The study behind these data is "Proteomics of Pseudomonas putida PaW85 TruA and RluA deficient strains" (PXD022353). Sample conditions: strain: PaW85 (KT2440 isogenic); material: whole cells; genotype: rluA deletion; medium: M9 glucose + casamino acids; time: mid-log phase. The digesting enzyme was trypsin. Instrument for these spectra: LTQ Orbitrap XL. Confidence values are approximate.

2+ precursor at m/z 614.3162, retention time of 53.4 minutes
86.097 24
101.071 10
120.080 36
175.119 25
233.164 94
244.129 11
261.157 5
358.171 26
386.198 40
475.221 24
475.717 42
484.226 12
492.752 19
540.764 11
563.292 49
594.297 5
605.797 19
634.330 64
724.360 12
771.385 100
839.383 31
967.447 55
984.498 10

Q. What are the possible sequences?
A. SGVNVHAGAPYR
Estimated confidence: 99%
Close rivals: none

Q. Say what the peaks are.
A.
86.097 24 unassigned
101.071 10 unassigned
120.080 36 unassigned
175.119 25 y1
233.164 94 unassigned
244.129 11 b3
261.157 5 unassigned
358.171 26 b4
386.198 40 y7²⁺
475.221 24 unassigned
475.717 42 unassigned
484.226 12 unassigned
492.752 19 y9²⁺
540.764 11 unassigned
563.292 49 y5
594.297 5 b6
605.797 19 prec-NH3²⁺
634.330 64 y6
724.360 12 unassigned
771.385 100 y7
839.383 31 unassigned
967.447 55 unassigned
984.498 10 y9

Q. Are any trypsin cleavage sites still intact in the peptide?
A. No.

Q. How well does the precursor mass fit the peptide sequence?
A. Calculation gives m/z 614.3151, hence an error of +1.8 ppm.

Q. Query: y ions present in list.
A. y1, y5, y6, y7 and y9.